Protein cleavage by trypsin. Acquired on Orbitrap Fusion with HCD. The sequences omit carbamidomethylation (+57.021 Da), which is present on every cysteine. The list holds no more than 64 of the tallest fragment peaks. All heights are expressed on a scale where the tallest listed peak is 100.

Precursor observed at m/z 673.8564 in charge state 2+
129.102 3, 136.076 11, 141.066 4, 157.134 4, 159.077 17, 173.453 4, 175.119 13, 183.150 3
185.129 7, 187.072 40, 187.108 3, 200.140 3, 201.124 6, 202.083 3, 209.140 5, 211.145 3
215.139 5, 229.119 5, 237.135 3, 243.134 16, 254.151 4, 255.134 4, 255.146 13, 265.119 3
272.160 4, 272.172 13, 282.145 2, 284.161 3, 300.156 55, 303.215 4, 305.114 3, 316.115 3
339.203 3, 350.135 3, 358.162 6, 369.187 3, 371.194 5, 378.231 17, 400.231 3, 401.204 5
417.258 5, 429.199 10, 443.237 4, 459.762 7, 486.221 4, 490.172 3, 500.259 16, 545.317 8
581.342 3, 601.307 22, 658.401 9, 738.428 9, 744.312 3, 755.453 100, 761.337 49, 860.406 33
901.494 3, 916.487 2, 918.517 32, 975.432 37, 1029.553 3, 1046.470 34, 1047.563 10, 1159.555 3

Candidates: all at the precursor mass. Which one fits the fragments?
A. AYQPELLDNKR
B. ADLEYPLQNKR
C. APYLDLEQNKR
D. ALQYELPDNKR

Option B. b and y ions with a match: 3 for A, 13 for B, 4 for C and 4 for D.

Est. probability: 0.99
Matched peaks:
755.453 y6
300.156 b3
187.072 b2
918.517 y7
378.231 y6++
159.077 a2
243.134 internal LE
175.119 y1
136.076 Imm-Y
429.199 b4
1047.563 y8
738.428 y6-NH3
658.401 y5
545.317 y4
459.762 y7++
201.124 internal DL-CO
358.162 internal DLE
215.139 internal LE-CO
417.258 y3
229.119 internal DL
401.204 a4
303.215 y2
272.160 a3
901.494 y7-NH3
581.342 internal PLQNK
183.150 internal PL-CO
400.231 y3-NH3
211.145 internal PL
1029.553 y8-H2O
339.203 internal PLQ
282.145 b3-H2O
Probable co-eluting peptide: DALADVCTGGNPR, 2+, precursor 673.31. Ions: y2 272.172, b4 371.194, y4 443.237, b5 486.221, y5 500.259, y6 601.307, y7 761.337, y8 860.406, y9 975.432, y10 1046.470, y11 1159.555